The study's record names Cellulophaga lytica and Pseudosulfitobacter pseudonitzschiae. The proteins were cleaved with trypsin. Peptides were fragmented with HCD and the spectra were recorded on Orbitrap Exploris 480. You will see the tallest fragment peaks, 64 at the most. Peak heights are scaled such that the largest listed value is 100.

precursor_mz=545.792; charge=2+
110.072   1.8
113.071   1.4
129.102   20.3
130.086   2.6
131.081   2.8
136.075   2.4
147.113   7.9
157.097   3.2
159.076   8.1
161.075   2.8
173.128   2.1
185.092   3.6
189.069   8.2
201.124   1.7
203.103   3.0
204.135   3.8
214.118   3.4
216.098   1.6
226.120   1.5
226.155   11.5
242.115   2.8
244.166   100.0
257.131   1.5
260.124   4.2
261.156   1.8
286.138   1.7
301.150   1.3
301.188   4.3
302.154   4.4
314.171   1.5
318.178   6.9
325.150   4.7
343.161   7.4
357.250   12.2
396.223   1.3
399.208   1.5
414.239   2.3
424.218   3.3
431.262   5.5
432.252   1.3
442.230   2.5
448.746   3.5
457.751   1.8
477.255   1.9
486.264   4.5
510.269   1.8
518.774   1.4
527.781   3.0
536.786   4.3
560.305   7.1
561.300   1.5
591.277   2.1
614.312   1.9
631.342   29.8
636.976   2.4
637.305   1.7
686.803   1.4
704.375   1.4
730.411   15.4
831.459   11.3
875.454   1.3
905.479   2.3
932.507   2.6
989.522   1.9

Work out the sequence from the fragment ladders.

In neutral form, the 2+ precursor at m/z 545.792 has a mass of 1089.569 Da.

The y series is read from the C-terminus and starts from water plus a proton (19.018):
y1 147.113: +128.095 = K
y2 204.135: +57.022 = G
y3 318.178: +114.043 = N
y4 431.262: +113.084 = L/I
y5 560.305: +129.043 = E
y6 631.342: +71.037 = A
y7 730.411: +99.069 = V
y8 831.459: +101.048 = T
y9 932.507: +101.048 = T
y10 989.522: +57.015 = G
From the last y ion up to MH+: 101.05 = T

Here is the b series, read from the N-terminus and starting from a proton (1.007):
b2 159.076: +158.069 = maybe A + S, or G + T; order not shown
b3 260.124: +101.048 = T

Peptide: TGTTVAEINGK | calculated mass: 1089.567 Da. The mass differences alone cannot distinguish L from I.

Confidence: 0.99
Fragment matches: 631.34 = y6, 129.10 = y1-18, 730.41 = y7, 831.46 = y8, 159.08 = b2, 147.11 = y1, 343.16 = b4-18, 560.31 = y5, 318.18 = y3, 431.26 = y4, 486.26 = y10-18(2+), 536.79 = precursor-18(2+), 260.12 = b3, 204.14 = y2, 242.12 = b3-18, 131.08 = a2, 130.09 = y1-17, 932.51 = y9, 442.23 = b5-18, 414.24 = y4-17, 989.52 = y10, 614.31 = y6-17, 457.75 = y9-18(2+), 314.17 = int(AEI), 301.15 = y3-17